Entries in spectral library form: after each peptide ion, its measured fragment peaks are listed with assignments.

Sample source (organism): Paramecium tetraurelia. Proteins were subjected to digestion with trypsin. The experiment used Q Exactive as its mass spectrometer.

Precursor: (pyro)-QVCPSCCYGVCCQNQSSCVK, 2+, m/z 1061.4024
```
122.082 [0.068],
128.231 [0.016],
129.102 [0.042] y1-H2O,
130.086 [0.035] y1-NH3,
136.077 [0.017] immonium Y,
147.114 [0.096] y1,
156.049 [0.025],
157.098 [0.191] int(GV),
167.082 [0.123],
173.075 [0.094] int(CP-CO),
175.121 [0.021],
185.100 [0.180],
189.407 [0.020],
201.069 [0.026] int(CP),
219.927 [0.017],
243.109 [0.035] int(QN),
246.183 [0.031] y2,
258.147 [0.047],
260.108 [0.064] int(GVC),
270.091 [0.238] int(CPS-H2O),
288.102 [0.158] int(CPS),
314.117 [0.031] b3,
321.132 [0.077],
349.190 [0.078] y3,
357.124 [0.083],
363.116 [0.084] int(GVCC),
373.099 [0.039],
383.176 [0.115] a4,
389.183 [0.038],
391.109 [0.208] int(CPSC),
411.172 [0.063] b4,
427.111 [0.029] int(CCYG),
436.223 [0.119] y4,
470.208 [0.099] a5,
480.193 [0.096] b5-H2O,
492.188 [0.023],
498.201 [0.301] b5,
523.257 [0.197] y5,
526.182 [0.161],
536.168 [0.023],
554.179 [0.070],
577.188 [0.063],
583.200 [0.214] b6-H2O,
593.189 [0.061],
598.284 [0.023],
601.211 [0.041] b6,
611.195 [0.182] int(PSCCYG),
634.296 [0.022] y6-NH3,
651.311 [0.044] y6,
670.229 [0.038],
682.268 [0.032],
686.199 [0.030] b7-H2O,
686.984 [0.032],
704.219 [0.093] b7,
710.267 [0.074],
714.197 [0.032],
765.355 [0.124] y7,
776.439 [0.115],
815.276 [0.025],
876.383 [0.026] y8-NH3,
896.312 [0.022] a9,
905.340 [0.084],
906.872 [0.040],
924.301 [0.084] b9,
986.453 [0.141],
996.421 [0.198] y9,
1081.411 [0.089] y10-H2O,
1099.433 [1.000] y10,
1198.488 [0.177] y11,
1255.521 [0.617] y12,
1418.592 [0.196] y13,
1521.575 [0.137] y14
```
Probability correct: 99%

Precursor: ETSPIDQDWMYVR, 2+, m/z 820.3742
```
101.072 [0.012] immonium Q,
116.072 [0.025],
120.082 [0.013],
122.082 [0.019],
129.103 [0.028],
136.077 [0.023] immonium Y,
140.072 [0.046],
157.098 [0.052] int(SP-CO),
159.092 [0.018] immonium W,
163.011 [0.013],
167.082 [0.019] int(SP-H2O),
175.120 [0.185] y1,
183.150 [0.377] int(PI-CO),
185.092 [0.122] int(SP),
195.077 [0.088],
203.104 [0.026] a2,
211.144 [0.081] int(PI),
213.088 [0.128] b2-H2O,
231.097 [0.040] b2,
244.093 [0.015] int(DQ),
251.069 [0.017],
254.115 [0.026],
257.161 [0.016] y2-NH3,
264.099 [0.013],
270.141 [0.039],
274.187 [0.092] y2,
280.166 [0.062] int(SPI-H2O),
282.106 [0.023],
298.174 [0.022] int(SPI),
300.119 [0.081] b3-H2O,
321.131 [0.068],
326.172 [0.216] int(PID),
369.177 [0.027],
379.161 [0.022],
397.172 [0.051] b4-H2O,
413.203 [0.059] int(SPID),
420.227 [0.017] y3-NH3,
437.252 [0.190] y3,
454.230 [0.030] int(PIDQ),
482.262 [0.026],
551.253 [0.019],
568.288 [0.201] y4,
569.190 [0.014],
653.302 [0.016] y10-NH3++,
661.814 [0.309] y10++,
696.821 [0.023] y11-NH3++,
705.331 [0.053] y11++,
717.871 [0.019],
754.372 [0.397] y5,
869.400 [0.294] y6,
980.438 [0.111] y7-NH3,
997.458 [0.389] y7,
1096.453 [0.023],
1112.484 [1.000] y8,
1122.441 [0.022],
1225.569 [0.240] y9,
1322.620 [0.381] y10,
1409.632 [0.076]
```
Probability correct: 99%